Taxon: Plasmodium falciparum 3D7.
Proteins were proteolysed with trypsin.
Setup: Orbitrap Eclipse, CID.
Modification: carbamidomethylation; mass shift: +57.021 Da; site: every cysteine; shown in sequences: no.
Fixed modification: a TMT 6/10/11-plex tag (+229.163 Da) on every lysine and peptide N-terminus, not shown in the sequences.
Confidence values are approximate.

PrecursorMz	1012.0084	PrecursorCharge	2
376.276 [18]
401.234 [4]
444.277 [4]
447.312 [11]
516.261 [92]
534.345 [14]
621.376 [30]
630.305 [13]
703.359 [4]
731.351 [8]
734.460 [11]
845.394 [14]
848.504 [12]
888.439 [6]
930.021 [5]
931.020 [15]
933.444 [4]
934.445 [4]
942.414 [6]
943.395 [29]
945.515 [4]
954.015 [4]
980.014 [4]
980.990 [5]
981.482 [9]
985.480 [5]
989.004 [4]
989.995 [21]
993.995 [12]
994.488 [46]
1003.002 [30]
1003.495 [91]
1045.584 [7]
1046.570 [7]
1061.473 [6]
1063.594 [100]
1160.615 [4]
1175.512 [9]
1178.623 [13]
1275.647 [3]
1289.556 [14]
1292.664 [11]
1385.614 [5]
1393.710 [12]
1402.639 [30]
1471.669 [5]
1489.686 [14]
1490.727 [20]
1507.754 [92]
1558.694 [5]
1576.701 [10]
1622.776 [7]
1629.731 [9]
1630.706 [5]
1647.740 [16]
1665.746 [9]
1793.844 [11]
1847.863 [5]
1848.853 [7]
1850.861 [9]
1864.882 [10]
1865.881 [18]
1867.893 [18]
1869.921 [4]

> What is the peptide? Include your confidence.
GNDNTNDTNNLSSAK
Estimated confidence: 0.99
Other possibilities: nothing close

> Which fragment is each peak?
* 376.276 = y1
* 401.234 = b2
* 447.312 = y2
* 516.261 = b3
* 534.345 = y3
* 621.376 = y4
* 630.305 = b4
* 703.359 = a5
* 731.351 = b5
* 734.460 = y5
* 845.394 = b6
* 848.504 = y6
* 942.414 = b7-H2O
* 943.395 = b7-NH3
* 945.515 = y7-NH3
* 1003.002 = prec-H2O 2+
* 1003.495 = prec-NH3 2+
* 1045.584 = y8-H2O
* 1046.570 = y8-NH3
* 1061.473 = b8
* 1063.594 = y8
* 1160.615 = y9-H2O
* 1175.512 = b9
* 1178.623 = y9
* 1275.647 = y10-NH3
* 1289.556 = b10
* 1292.664 = y10
* 1385.614 = b11-NH3
* 1393.710 = y11
* 1402.639 = b11
* 1471.669 = b12-H2O
* 1490.727 = y12-NH3
* 1507.754 = y12
* 1558.694 = b13-H2O
* 1576.701 = b13
* 1622.776 = y13
* 1629.731 = b14-H2O
* 1630.706 = b14-NH3
* 1647.740 = b14

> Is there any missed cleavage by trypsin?
Count: 0.

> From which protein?
Major facilitator superfamily-related transporter, putative (PF3D7_0614300, C6KSY4), residues 406 to 420.

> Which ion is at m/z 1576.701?
Ion b13 is the peak at m/z 1576.701: the first 13 residues (GNDNTNDTNNLSS), charge 1+.

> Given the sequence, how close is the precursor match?
The calculated value is m/z 1012.0083, and the resulting error is +0.1 ppm.